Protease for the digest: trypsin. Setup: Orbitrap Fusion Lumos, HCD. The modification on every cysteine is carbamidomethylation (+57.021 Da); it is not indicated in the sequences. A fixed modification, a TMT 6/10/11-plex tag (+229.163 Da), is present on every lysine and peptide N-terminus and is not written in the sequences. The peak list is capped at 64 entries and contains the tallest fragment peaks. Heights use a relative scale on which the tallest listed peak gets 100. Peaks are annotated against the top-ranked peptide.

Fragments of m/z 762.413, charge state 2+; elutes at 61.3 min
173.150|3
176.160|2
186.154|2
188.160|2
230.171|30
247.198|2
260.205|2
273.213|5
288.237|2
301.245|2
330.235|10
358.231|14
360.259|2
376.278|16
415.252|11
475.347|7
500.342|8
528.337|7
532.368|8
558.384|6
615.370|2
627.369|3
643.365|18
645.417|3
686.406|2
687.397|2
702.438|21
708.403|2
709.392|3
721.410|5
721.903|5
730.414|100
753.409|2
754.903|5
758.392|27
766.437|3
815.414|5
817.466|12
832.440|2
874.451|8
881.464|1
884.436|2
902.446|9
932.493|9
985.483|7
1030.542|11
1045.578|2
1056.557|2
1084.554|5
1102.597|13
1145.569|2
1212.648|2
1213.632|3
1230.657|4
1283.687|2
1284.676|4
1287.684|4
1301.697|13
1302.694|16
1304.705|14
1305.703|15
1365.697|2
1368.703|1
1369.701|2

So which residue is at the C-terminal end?
K, lysine.

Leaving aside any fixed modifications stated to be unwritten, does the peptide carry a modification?
Yes, this peptide has oxidation on M8.

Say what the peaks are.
{"230.171": "whole tag", "330.235": "a_1", "358.231": "b_1", "376.278": "y_1", "415.252": "b_2", "475.347": "y_2", "500.342": "a_3", "528.337": "b_3", "558.384": "y_3-CH4SO", "615.370": "a_4", "643.365": "b_4", "645.417": "y_4-CH4SO", "702.438": "y_5-CH4SO", "730.414": "p-CH4SO^2", "753.409": "p-H2O^2", "758.392": "b_5", "766.437": "y_5", "815.414": "b_6", "817.466": "y_6-CH4SO", "874.451": "a_7", "881.464": "y_6", "884.436": "b_7-H2O", "902.446": "b_7", "932.493": "y_7-CH4SO", "985.483": "b_8-CH4SO", "1045.578": "y_8-CH4SO", "1084.554": "b_9-CH4SO", "1102.597": "y_9-CH4SO"}

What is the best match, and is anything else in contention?
QGIDDGSM[+15.9949]VK [0.99]

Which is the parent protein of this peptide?
Molybdopterin converting factor, subunit 2 (Dhaf_0984, B8FYF7), residues 49 to 58.

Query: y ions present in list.
y1, y2, y5 and y6.